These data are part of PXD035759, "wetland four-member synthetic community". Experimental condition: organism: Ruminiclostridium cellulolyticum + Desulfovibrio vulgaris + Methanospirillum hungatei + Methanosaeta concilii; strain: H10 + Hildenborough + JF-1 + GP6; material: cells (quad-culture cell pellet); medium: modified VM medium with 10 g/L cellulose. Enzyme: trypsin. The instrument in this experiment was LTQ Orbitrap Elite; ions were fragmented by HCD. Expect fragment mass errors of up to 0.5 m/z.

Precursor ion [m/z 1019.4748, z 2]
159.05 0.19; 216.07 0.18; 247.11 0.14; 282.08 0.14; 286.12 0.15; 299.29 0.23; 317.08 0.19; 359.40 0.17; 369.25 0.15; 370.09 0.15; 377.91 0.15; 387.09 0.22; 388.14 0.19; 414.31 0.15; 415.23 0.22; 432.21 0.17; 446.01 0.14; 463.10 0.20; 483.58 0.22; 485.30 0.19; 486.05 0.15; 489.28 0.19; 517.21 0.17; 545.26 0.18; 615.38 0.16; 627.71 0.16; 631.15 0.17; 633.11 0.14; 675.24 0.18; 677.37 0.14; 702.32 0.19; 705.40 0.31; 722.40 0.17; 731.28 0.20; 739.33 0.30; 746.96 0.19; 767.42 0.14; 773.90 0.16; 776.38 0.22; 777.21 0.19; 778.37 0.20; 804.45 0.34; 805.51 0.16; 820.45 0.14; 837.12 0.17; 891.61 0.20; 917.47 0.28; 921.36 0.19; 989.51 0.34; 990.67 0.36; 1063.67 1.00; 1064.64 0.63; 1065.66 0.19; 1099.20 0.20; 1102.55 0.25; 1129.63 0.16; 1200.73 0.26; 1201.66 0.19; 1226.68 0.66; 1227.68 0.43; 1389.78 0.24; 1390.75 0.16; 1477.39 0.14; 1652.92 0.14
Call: NGNTDFYYPSDYIEVLK [0.90]
Monoisotopic mass: 2036.9367 Da
Error: -0.8 ppm
Intensity explained: 30%
Bonds covered: 6 of 16
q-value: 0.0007
Organism: Ruminiclostridium cellulolyticum
Residues the ladder does not order: N1-N3, D5-F6, P9-E14, V15-K17
Fragment ions: 286.12 (b3) | 359.40 (y3) | 369.25 (b4-H2O) | 370.09 (b4-NH3) | 387.09 (b4) | 485.30 (b5-NH3) | 631.15 (b6-H2O) | 1063.67 (y9) | 1064.64 (y9 13C) | 1226.68 (y10) | 1227.68 (y10 13C) | 1389.78 (y11) | 1390.75 (y11 13C)